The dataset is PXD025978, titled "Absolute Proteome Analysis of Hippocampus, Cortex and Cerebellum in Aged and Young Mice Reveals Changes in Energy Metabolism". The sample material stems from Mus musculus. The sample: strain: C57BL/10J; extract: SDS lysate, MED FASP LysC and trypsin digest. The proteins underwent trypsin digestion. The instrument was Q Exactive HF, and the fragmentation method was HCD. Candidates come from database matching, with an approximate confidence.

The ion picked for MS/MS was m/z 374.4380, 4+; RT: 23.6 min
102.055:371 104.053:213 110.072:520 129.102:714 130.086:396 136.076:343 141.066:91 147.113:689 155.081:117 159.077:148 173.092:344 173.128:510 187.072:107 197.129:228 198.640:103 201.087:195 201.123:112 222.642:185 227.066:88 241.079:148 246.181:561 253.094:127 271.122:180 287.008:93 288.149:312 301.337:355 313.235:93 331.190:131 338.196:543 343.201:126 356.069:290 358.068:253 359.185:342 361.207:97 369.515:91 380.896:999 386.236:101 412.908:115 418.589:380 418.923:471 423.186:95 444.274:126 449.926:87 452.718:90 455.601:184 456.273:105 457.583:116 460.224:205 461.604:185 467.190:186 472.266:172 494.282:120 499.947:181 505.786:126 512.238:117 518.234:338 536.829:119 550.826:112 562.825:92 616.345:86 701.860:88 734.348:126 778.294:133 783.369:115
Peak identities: imm. M at 104.053, imm. H at 110.072, y1-H2O at 129.102, y1-NH3 at 130.086, y1 at 147.113, y2 at 246.181, b2-NH3 at 271.122, b2 at 288.149, a3 at 331.190, y3-H2O at 343.201, b3 at 359.185, y3 at 361.207, a4 at 444.274, internal HDVD at 467.190, b4 at 472.266, y9++ at 512.238, b9++ at 518.234, b7 at 783.369
Best hit: MRALACHHDVDVK
Match confidence: 0.99
Modifications: none | Molecular formula: C62H103N21O18S2 | Monoisotopic mass: 1493.7231 Da | Precursor mass error: -0.2 ppm | Explained intensity: 37% | Cleavages seen: 8 of 12 | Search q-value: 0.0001 | Protein's organism: Mus musculus | Residues whose order the peaks leave open: M1-R2, A5-H7, H8-D9